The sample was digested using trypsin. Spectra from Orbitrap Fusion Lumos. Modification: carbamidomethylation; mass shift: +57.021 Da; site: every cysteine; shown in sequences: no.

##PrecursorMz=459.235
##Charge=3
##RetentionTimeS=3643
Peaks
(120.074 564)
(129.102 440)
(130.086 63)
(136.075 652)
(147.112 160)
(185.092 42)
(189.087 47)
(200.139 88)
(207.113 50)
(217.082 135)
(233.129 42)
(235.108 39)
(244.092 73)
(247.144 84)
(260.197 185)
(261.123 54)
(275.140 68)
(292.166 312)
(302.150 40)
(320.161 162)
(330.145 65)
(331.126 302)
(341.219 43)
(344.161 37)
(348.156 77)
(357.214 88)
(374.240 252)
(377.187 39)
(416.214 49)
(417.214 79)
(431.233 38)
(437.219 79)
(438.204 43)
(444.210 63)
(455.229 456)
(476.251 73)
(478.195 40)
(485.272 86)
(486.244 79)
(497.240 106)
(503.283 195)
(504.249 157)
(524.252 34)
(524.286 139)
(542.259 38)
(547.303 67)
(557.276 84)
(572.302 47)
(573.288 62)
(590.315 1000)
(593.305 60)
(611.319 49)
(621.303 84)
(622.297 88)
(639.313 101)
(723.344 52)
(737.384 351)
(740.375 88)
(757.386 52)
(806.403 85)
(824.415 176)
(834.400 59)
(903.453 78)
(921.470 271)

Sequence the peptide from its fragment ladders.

The precursor at m/z 459.235, charge 3+, has a neutral mass of 1374.683 Da.

y ladder from the C-terminus, baseline water + proton = 19.018:
y1 147.112: +128.094 = K
y2 260.197: +113.085 = L/I
y3 374.240: +114.043 = N
y4 503.283: +129.043 = E
y5 590.315: +87.032 = S
y6 737.384: +147.069 = F
y7 824.415: +87.031 = S
y8 921.470: +97.055 = P
Delta mass, final y ion to intact peptide (MH+): 454.22 = unidentified residues

b series | from N-terminus | start H+ (1.007):
b2 292.166: +291.159 = maybe K + Y; order not shown
b3 455.229: +163.063 = Y
b5 639.313: +184.084 = maybe P + S; order not shown

So far the sequence reads [291.159]YPSFSENLK, with masses in place of the unread parts. L is written for L/I.

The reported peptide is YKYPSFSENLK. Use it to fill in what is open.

YK weighs 291.158, for the gap of 291.159.
Peptide mass: 1374.682 Da (calculated).

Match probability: 99%
Peak identities:
- 129.102: y1-H2O+
- 130.086: y1-NH3+
- 136.075: imm Y
- 147.112: y1+
- 185.092: PS internal
- 189.087: SE-CO internal
- 207.113: SF-CO internal
- 217.082: SE internal
- 233.129: YP-CO internal
- 235.108: SF internal
- 244.092: EN internal
- 260.197: y2+
- 261.123: YP internal
- 275.140: b2-NH3+
- 292.166: b2+
- 320.161: b5++
- 330.145: YPS-H2O internal
- 331.126: SEN internal
- 348.156: YPS internal
- 357.214: y3-NH3+
- 374.240: y3+
- 438.204: b3-NH3+
- 444.210: SENL internal
- 455.229: b3+
- 476.251: KYPS internal
- 478.195: FSEN internal
- 485.272: y4-H2O+
- 503.283: y4+
- 572.302: y5-H2O+
- 573.288: y5-NH3+
- 590.315: y5+
- 611.319: a5+
- 621.303: b5-H2O+
- 639.313: b5+
- 737.384: y6+
- 806.403: y7-H2O+
- 824.415: y7+
- 903.453: y8-H2O+
- 921.470: y8+